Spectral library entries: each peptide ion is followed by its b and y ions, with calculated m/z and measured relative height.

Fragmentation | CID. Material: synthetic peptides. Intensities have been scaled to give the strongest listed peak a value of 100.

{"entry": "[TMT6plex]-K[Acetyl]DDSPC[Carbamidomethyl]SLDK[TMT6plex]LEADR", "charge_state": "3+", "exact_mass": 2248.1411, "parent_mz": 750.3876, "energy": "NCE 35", "peak_list": [[359.184, 1, "b4^2+"], [361.183, 9, "y3"], [400.276, 15, "b1"], [480.787, 60, "y6^2+"], [490.226, 2, "y4"], [515.303, 20, "b2"], [538.301, 3, "y7^2+"], [594.843, 2, "y8^2+"], [603.310, 14, "y5"], [630.330, 67, "b3"], [638.359, 4, "y9^2+"], [645.298, 2, "b9^2+"], [717.362, 59, "b4"], [718.374, 58, "y10^2+"], [766.901, 10, "y11^2+"], [810.417, 100, "y12^2+"], [814.414, 1, "b5"], [823.927, 14, "b10^2+"], [867.930, 42, "y13^2+"], [880.469, 7, "b11^2+"], [925.444, 16, "y14^2+"], [944.990, 35, "b12^2+"], [960.568, 8, "y6"], [974.445, 3, "b6"], [980.509, 7, "b13^2+"], [1038.022, 67, "b14^2+"], [1061.477, 3, "b7"], [1075.594, 3, "y7"], [1174.561, 1, "b8"], [1188.679, 1, "y8"], [1289.588, 23, "b9"]]}

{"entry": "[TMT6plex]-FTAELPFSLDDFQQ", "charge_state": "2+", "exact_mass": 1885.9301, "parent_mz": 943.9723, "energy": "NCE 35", "peak_list": [[275.135, 3, "y2"], [377.239, 3, "b1"], [422.203, 1, "y3"], [478.286, 2, "b2"], [537.230, 1, "y4"], [549.323, 3, "b3"], [652.257, 5, "y5"], [678.366, 22, "b4"], [765.341, 4, "y6"], [791.450, 100, "b5"], [852.373, 15, "y7"], [888.503, 5, "b6"], [1035.571, 23, "b7"], [1096.495, 70, "y9"], [1122.603, 7, "b8"], [1209.579, 11, "y10"], [1235.687, 15, "b9"], [1338.621, 3, "y11"], [1350.714, 5, "b10"], [1409.658, 1, "y12"], [1465.741, 4, "b11"], [1510.706, 2, "y13"], [1612.810, 10, "b12"], [1740.868, 4, "b13"]]}

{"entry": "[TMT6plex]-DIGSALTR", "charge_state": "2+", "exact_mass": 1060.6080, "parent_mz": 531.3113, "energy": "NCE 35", "peak_list": [[175.119, 30, "y1"], [230.648, 1, "y4^2+"], [276.167, 4, "y2"], [345.197, 86, "b1"], [389.251, 3, "y3"], [458.281, 22, "b2"], [460.288, 7, "y4"], [515.303, 11, "b3"], [547.320, 7, "y5"], [602.335, 21, "b4"], [604.341, 42, "y6"], [673.372, 86, "b5"], [717.425, 100, "y7"], [786.456, 91, "b6"], [887.504, 43, "b7"]]}